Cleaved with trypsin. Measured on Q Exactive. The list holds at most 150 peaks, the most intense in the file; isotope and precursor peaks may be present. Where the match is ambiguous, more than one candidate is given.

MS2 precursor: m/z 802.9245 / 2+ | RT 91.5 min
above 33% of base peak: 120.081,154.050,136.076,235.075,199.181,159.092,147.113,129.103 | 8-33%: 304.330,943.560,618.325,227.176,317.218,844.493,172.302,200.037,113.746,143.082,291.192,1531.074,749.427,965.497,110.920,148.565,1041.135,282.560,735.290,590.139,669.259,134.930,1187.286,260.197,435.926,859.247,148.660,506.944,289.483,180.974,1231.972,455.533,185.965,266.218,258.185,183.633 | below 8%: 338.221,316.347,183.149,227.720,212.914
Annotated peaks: y1-H2O at 129.103, y1 at 147.113, W immonium at 159.092, b2 at 235.075, y2 at 260.197, y3 at 317.218, y5 at 618.325, y7 at 844.493, y8 at 943.560
Best match: SM(ox)VDNVVIIWDGLK [0.99]
Chemical formula: C72H117N17O22S
Calculated monoisotopic mass: 1603.8280 Da
Error: +4.0 ppm
Observed mass: 1603.834 Da